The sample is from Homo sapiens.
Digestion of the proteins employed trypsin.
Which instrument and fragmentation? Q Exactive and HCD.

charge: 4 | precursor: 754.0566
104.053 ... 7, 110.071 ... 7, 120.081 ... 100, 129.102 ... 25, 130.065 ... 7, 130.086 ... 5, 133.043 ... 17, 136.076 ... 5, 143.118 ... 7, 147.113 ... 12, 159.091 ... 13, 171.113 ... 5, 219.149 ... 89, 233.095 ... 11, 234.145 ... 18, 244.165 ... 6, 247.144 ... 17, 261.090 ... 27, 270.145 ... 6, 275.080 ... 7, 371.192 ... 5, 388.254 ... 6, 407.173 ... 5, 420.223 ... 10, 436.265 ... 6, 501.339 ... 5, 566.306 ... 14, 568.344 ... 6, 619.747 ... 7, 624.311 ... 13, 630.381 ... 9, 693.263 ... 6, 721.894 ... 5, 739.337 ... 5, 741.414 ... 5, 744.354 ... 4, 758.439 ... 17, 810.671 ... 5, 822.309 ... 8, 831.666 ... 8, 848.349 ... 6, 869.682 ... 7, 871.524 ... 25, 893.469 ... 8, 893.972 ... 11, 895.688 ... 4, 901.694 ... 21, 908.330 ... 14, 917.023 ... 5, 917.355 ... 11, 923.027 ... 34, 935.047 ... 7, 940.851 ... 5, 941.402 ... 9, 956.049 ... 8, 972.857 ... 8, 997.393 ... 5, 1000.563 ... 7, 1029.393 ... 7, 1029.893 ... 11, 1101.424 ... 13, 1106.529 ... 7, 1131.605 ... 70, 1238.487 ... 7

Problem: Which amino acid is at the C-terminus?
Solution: Lysine (K)

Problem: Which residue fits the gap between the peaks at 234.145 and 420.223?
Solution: That is a gap of 186.078, so it matches tryptophan (W) (residue mass 186.079).

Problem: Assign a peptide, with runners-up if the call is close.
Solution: FVC(cam)NSGYKIEGDEEM(ox)HC(cam)SDDGFWSK
Confidence: 0.99

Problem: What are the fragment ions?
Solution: 104.053 (M immonium); 110.071 (H immonium); 120.081 (F immonium); 129.102 (y1-18); 130.086 (y1-17); 133.043 (C(cam) immonium); 136.076 (Y immonium); 147.113 (y1); 159.091 (W immonium); 219.149 (a2); 234.145 (y2); 247.144 (b2); 275.080 (int C(cam)N); 407.173 (b3); 420.223 (y3); 619.747 (y10^2); 624.311 (y5); 693.263 (y11^2); 739.337 (y6); 822.309 (y13^2); 831.666 (y21^3); 869.682 (y22^3); 908.330 (y15^2); 923.027 (y23^3); 940.851 (y16-64^2); 941.402 (y8); 956.049 (y24^3); 972.857 (y16^2); 997.393 (y17-64^2); 1029.393 (y17^2); 1029.893 (y17^2 isotope); 1101.424 (y9); 1238.487 (y10)

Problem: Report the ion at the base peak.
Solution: That's F immonium at m/z 120.081, in other words the immonium ion of phenylalanine.

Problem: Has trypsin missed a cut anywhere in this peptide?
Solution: The sequence shows 1: after K8.